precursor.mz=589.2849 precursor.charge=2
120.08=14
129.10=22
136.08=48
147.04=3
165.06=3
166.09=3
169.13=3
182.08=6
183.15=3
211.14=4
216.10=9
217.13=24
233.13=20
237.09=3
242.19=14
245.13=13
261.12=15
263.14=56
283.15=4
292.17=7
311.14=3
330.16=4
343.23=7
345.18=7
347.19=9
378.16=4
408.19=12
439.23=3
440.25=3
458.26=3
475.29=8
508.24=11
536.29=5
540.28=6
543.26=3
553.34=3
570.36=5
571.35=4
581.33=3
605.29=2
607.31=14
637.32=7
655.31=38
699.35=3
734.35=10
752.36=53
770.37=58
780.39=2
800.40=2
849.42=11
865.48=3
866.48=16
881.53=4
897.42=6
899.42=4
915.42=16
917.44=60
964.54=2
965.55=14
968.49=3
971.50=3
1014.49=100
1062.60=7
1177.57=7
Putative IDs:
#1 YPFYKTDPF [99%]
Elemental formula: C60H76N10O15
Precursor error: +5.2 ppm
Intensity explained: 64%
Cleavages seen: 8 of 8
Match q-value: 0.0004
Organism: Homo sapiens
Fragment annotation: imm(Y) at 136.08, y1+ at 166.09, a2+ at 233.13, y2-H2O+ at 245.13, b2+ at 261.12, y2+ at 263.14, FY-CO internal at 283.15, YK internal at 292.17, FY internal at 311.14, KTD internal at 345.18, y3+ at 378.16, b3+ at 408.19, FYK internal at 439.23, PFYK internal at 536.29, FYKT internal at 540.28, y5+ at 607.31, b5+ at 699.35, y6-H2O+ at 752.36, y6+ at 770.37, b6+ at 800.40, b7-H2O+ at 897.42, y7-H2O+ at 899.42, b7+ at 915.42, y7+ at 917.44, y8+ at 1014.49

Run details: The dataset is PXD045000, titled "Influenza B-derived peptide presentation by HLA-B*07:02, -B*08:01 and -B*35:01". Derived from Homo sapiens. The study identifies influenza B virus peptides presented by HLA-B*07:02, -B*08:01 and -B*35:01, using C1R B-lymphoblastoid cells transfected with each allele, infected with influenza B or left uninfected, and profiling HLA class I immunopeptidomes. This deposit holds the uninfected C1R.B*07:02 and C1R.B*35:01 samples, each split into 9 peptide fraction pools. Cryomilled cell lysis, HLA-I immunoaffinity purification with W6/32, acid elution, RP-HPLC fractionation pooled into 9 pools, iRT peptides spiked; DDA LC-MS/MS on Q Exactive Plus. Recorded for this sample: strain: C1R.B*35:01; material: B-lymphoblastoid cells; genotype: transfected with HLA-B*35:01; treatment: uninfected; extract: HLA class I peptides immunopurified with W6/32 antibody; fraction: pool 5. These peptides were analyzed without prior protease digestion.